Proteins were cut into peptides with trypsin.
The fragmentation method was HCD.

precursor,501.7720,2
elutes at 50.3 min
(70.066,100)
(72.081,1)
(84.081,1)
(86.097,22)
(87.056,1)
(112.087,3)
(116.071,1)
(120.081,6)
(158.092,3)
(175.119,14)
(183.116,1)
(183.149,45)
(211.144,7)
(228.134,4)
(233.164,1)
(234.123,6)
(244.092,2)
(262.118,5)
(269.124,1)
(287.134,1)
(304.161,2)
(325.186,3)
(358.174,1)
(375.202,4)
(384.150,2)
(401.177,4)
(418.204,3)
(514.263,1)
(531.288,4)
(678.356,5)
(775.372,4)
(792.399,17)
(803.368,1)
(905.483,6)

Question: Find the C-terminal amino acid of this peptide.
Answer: Arginine, symbol R.

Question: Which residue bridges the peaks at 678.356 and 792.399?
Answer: The residue matching the gap of 114.043 is asparagine (N), residue mass 114.043.

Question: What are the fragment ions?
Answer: immonium P (70.066) | immonium L/I (86.097) | immonium N (87.056) | immonium R-NH3 (112.087) | immonium F (120.081) | y(1)-NH3 (158.092) | y(1) (175.119) | a(2) (183.149) | b(2) (211.144) | int(IN) (228.134) | int(NF-CO) (234.123) | int(NE) (244.092) | int(NF) (262.118) | y(2)-NH3 (287.134) | y(2) (304.161) | b(3) (325.186) | int(INF) (375.202) | y(3)-NH3 (401.177) | y(3) (418.204) | y(4)-NH3 (514.263) | y(4) (531.288) | y(5) (678.356) | y(6)-NH3 (775.372) | y(6) (792.399) | y(7) (905.483)

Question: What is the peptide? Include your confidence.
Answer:
1) PINFLNER	99%